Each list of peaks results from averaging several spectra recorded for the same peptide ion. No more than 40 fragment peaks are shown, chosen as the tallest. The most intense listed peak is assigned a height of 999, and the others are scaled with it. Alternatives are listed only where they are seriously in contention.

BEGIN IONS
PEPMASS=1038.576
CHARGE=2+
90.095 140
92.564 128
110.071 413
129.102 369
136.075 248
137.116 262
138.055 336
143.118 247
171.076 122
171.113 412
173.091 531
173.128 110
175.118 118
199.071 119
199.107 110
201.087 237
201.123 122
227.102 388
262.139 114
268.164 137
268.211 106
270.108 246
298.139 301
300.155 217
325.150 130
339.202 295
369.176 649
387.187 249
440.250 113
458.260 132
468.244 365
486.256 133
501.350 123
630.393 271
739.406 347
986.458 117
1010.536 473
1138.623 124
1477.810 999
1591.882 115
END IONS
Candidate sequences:
#1 VAESVIPEIKHQDEVRVK | 0.99
Modifications: none; Formula: C91H154N26O29; Matched intensity: 67%; Cleavages seen: 9 of 17; Protein: Galactitol 1-phosphate 5-dehydrogenase (gatD, P0A9S3); Protein positions: 14-31; Residues whose order the peaks leave open: V1-A2, P7-I9, H11-D13, V15-K18
Peak labels:
y4: 501.350
y5: 630.393
y8: 1010.536
y9: 1138.623
y12: 1477.810
y12(2+): 739.406
b2: 171.113
b3: 300.155
b4: 387.187
b5: 486.256
y1-18: 129.102
b4-18: 369.176
b5-18: 468.244
a2: 143.118
a5: 458.260
internal-AE-28: 173.091
internal-PE-28: 199.107
internal-AE: 201.087
internal-PE: 227.102
imm H: 110.071

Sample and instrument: The sample originates from Escherichia coli. Fragmentation technique: HCD.